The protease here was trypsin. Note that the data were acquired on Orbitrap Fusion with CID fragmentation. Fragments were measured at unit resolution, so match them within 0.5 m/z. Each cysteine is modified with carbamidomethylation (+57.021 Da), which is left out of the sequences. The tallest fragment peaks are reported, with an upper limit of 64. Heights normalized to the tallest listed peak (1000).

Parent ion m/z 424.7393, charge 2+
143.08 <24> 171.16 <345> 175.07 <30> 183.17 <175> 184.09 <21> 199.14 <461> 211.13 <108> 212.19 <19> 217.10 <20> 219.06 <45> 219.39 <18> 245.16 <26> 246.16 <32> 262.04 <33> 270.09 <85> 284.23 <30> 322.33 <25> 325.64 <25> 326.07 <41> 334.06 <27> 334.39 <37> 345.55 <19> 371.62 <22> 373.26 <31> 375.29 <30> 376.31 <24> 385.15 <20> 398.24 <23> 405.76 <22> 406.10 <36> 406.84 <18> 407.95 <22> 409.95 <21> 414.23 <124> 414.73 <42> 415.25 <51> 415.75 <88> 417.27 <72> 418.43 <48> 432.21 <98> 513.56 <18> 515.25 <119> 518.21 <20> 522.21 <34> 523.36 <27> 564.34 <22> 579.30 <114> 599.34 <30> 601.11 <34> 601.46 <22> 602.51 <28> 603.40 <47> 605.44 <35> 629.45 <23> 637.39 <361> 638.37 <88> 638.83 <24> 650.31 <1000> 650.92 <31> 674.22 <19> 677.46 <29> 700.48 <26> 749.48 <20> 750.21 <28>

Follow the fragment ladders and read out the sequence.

A neutral mass of 847.464 Da follows from the precursor at m/z 424.7393 with charge 2+.

y series (read from the C-terminus; start 19.018, water plus a proton):
y1 175.07: +156.05 = R
y2 246.16: +71.09 = A
y3 432.21: +186.05 = W
y4 579.30: +147.09 = F
y5 650.31: +71.01 = A
What is left from the last y ion to MH+: 198.16 = maybe P + T, or V + V; order not shown

For the b series, read from the N-terminus and start from a proton (1.007):
b2 199.14: +198.13 = maybe P + T, or V + V; order not shown
b3 270.09: +70.95 = A
b4 417.27: +147.18 = F
b5 603.40: +186.13 = W
Final b -> MH+ less water: 227.06 = maybe A + R, or K/Q + V, or L/I + N; order not shown

These singly charged ions give only part of the sequence: <198.13>AFWAR.

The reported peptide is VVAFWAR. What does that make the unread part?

The gap of 198.13 is VV, calculated 198.137.
Total: 847.470 Da calculated, 847.464 Da from the precursor.

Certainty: near certain, 99%
Peak assignments:
  650.31 y5
  199.14 b2
  171.16 a2
  414.23 y3-H2O
  579.30 y4
  432.21 y3
  415.75 parent-H2O 2+
  270.09 b3
  417.27 b4
  603.40 b5
  246.16 y2
  175.07 y1